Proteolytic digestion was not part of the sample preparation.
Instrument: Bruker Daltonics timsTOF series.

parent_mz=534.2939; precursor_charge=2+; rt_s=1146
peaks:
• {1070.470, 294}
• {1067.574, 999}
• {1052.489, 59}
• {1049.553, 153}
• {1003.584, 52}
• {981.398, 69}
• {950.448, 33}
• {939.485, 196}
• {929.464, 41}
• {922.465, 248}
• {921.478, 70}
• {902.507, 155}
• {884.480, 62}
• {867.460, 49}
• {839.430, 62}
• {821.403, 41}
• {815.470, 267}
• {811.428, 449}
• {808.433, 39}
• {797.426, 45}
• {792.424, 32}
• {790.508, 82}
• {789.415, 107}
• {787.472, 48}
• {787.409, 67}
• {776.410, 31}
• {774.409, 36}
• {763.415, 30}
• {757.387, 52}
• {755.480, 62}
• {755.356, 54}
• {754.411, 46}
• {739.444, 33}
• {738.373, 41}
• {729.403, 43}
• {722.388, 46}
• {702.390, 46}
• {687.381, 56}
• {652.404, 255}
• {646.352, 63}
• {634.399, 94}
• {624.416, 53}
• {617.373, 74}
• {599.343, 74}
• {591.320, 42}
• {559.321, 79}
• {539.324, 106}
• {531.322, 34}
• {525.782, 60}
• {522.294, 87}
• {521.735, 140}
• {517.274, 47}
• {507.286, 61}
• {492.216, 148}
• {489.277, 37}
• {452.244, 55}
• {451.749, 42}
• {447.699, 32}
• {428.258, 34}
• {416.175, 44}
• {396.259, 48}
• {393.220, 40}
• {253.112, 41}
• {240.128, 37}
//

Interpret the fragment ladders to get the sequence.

The neutral mass is 1066.573 Da for the 2+ precursor at m/z 534.2939.

Reading the y ions from the C-terminus, with water plus a proton (19.018) as the start:
y2 253.112: +234.094 = a gap that could be A + Y, or F + S, or H + P
y3 416.175: +163.063 = Y
y ion 754.411: +338.236 = a stretch of undetermined residues
y ion 811.428: +57.017 = G
y ion 939.485: +128.057 = Q
Step from the last y ion to MH+: 128.10 = K

Start at 1.007 (a proton) and follow the b series from the N-terminus:
b ion 539.324: +538.317 = a stretch of undetermined residues
b ion 652.404: +113.080 = L/I
b ion 815.470: +163.066 = Y
b ion 902.507: +87.037 = S
Between the last b ion and the whole peptide (MH+ - H2O): 147.06 = F

b 539.324 plus y 754.411 differs from the neutral mass plus two protons by 225.15 = a gap that could be K + P

Reading, N- to C-terminus: KQG[gap 225.15]LYSF (unresolved stretches are given as masses). Leu and Ile weigh the same, so both are written L.

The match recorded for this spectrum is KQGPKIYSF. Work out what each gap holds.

225.15: PK, 225.148 by calculation
The whole peptide comes to 1066.581 Da, against 1066.573 measured.

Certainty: high, 99%
Fragment ions: 253.112 y2 | 416.175 y3 | 754.411 y6 | 811.428 y7 | 939.485 y8 | 539.324 b5 | 652.404 b6 | 815.470 b7 | 902.507 b8 | 451.749 b8 2+ | 921.478 y8-H2O | 922.465 y8-NH3 | 240.128 b2-NH3 | 393.220 b4-H2O | 522.294 b5-NH3 | 634.399 b6-H2O | 884.480 b8-H2O | 624.416 a6 | 787.472 a7 | 525.782 precursor-NH3 2+ | 1067.574 precursor | 396.259 internal GPKI